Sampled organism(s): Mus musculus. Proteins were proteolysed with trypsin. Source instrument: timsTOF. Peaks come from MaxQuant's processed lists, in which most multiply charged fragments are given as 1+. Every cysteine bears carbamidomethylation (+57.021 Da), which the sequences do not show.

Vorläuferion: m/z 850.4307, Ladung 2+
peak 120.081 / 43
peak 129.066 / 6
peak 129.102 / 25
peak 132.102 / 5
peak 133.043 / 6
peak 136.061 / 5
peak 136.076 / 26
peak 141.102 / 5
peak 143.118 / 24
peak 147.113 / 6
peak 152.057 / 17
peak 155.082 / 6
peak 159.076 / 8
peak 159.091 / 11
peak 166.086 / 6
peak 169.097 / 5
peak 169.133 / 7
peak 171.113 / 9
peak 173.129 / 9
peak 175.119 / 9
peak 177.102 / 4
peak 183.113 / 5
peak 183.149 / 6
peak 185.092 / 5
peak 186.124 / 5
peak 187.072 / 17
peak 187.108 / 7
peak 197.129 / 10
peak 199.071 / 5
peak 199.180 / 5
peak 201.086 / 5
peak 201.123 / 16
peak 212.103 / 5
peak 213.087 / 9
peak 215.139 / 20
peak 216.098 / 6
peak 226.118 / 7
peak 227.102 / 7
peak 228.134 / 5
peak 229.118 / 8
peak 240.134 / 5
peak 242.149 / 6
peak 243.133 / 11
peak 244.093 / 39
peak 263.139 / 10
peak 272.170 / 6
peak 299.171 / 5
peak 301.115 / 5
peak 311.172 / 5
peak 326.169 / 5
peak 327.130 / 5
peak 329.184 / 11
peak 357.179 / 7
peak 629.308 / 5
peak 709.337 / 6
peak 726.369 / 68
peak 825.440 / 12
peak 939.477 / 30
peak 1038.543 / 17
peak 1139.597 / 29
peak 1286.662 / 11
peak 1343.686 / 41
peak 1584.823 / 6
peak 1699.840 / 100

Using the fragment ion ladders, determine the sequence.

A neutral mass of 1698.847 Da follows from the precursor at m/z 850.4307 with charge 2+.

Reading from the C-terminal end, the y series starts at water plus a proton (19.018):
y1 175.119: +156.101 = R
y2 272.170: +97.051 = P
y? 629.308: +357.138 = a stretch of undetermined residues
y? 726.369: +97.061 = P
y? 825.440: +99.071 = V
y? 939.477: +114.037 = N
y? 1038.543: +99.066 = V
y? 1139.597: +101.054 = T
y? 1286.662: +147.065 = F
y? 1343.686: +57.024 = G
y? 1584.823: +241.137 = a gap (could be L/I + Q, in either order)
From: last y ion; to: whole peptide (MH+); difference: 115.03 = D

Series: b; read from: N-terminus; start: a proton (1.007):
b? 187.072: +186.065 = a gap (could be W, or A + D, or E + G, in either order)
b? 244.093: +57.021 = G
b? 357.179: +113.086 = L/I

b 187.072 plus y 1584.823 differs from the neutral mass plus two protons by 71.03 = A

Result: DAGLGFTVNVP[gap 357.138]PR, incomplete where a mass is shown. Each L may be isoleucine.

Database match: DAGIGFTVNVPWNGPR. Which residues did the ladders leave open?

357.138 = WNG (calculated 357.144)
The whole peptide comes to 1698.848 Da, against 1698.847 measured.

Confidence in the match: confident
Ion assignments: 726.369 y6+; 120.081 imm F; 1343.686 y12+; 244.093 b3+; 939.477 y8+; 1139.597 y10+; 143.118 int. GI-CO; 187.072 b2+; 1038.543 y9+; 201.123 int. TV; 825.440 y7+; 159.091 imm W; 329.184 a4+; 1286.662 y11+; 197.129 int. VP; 173.129 int. TV-CO; 171.113 int. GI; 175.119 y1+; 159.076 a2+; 169.133 int. VP-CO; 357.179 b4+; 155.082 int. GP; 1584.823 y15+; 216.098 a3+; 272.170 y2+; 709.337 y6-NH3+; 242.149 int. AGI; 129.066 int. AG; 228.134 int. GIG; 299.171 int. AGIG; 629.308 y5+; 183.113 int. TV-H2O; 311.172 int. NVP